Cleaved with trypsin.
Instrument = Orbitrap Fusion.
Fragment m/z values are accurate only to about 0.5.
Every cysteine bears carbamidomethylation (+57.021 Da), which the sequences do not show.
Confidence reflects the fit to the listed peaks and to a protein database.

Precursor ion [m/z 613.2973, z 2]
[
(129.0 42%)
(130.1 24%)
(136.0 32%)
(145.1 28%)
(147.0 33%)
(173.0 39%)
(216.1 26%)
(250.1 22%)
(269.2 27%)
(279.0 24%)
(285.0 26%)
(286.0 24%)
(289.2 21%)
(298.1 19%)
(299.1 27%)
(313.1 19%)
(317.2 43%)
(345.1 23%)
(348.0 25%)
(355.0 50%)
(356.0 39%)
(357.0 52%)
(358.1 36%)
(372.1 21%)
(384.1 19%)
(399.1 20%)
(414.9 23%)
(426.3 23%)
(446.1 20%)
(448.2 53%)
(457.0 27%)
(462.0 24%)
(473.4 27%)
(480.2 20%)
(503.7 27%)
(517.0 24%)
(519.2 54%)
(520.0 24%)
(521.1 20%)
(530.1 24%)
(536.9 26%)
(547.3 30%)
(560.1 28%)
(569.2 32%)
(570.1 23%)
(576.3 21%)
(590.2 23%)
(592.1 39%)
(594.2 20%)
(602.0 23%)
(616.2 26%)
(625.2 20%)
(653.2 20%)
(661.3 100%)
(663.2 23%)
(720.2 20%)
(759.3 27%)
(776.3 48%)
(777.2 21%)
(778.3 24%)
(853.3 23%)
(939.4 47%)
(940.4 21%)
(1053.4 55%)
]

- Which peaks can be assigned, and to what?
  661.3 = y7, 1053.4 = y10, 519.2 = y5, 448.2 = y4, 776.3 = y8, 939.4 = y9, 317.2 = y3, 129.0 = y1-H2O, 173.0 = b2, 147.0 = y1, 136.0 = Imm-Y, 145.1 = a2, 269.2 = b3-H2O, 759.3 = y8-NH3, 299.1 = y3-H2O, 778.3 = b8, 520.0 = y5 isotope, 590.2 = y6, 940.4 = y9 isotope, 777.2 = y8 isotope

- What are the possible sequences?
  ATNYDAAAMGLK
Assignment confidence: near certain

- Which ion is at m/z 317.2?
  For m/z 317.2, the assignment is y3: the last 3 residues (GLK), charge 1+.

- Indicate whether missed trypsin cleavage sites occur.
  Missed cleavages: none.

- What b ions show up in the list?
  b2 and b8.

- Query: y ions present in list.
  y1, y3, y4, y5, y6, y7, y8, y9 and y10.